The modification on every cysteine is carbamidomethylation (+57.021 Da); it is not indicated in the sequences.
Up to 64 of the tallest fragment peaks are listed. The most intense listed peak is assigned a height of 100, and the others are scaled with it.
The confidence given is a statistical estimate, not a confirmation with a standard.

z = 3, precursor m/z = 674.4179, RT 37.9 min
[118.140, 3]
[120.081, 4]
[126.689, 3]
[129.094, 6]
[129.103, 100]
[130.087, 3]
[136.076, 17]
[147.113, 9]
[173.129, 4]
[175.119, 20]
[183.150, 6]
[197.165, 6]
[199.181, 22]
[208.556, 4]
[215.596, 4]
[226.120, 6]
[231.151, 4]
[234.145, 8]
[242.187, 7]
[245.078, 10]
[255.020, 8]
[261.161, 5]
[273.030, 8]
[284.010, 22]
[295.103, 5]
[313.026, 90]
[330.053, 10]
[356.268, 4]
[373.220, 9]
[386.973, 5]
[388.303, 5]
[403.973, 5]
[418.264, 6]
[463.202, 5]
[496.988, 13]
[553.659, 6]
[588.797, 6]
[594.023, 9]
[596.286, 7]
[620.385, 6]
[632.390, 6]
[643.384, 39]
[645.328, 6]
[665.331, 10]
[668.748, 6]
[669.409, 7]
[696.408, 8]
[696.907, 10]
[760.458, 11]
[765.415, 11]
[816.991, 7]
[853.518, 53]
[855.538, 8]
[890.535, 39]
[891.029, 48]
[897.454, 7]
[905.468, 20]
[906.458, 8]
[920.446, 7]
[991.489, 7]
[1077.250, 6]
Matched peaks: y1 +K (147.113), y2 +S (234.145), y4 +AL (418.264), y6 +PQ (643.384), y8 +PL (853.518), y13++ (696.408), y14++ +K (760.458), y15++ +I (816.991), y16++ +F (890.535), y16+++ (594.023), b2 +KI (242.187), y1-H2O (129.103), y1-NH3 (130.087), precursor-NH3+++ (668.748), imm F (120.081), y13++ isotope (696.907)
Peptide candidates:
* KIFIKPNAQKPLPQALSK [very high, 99%]
Modifications: none
Chemical formula: C95H161N25O23
Protein: Exosome complex component 10 (EXOSC10, Q01780)
Position in protein: 201-218
Observed mass: 2020.232 Da
Order not fixed by the main ion series: K1-I2, P6-K10, P11-L12, P13-Q14, A15-L16

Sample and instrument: Organism of origin: Homo sapiens. Fragmentation by HCD.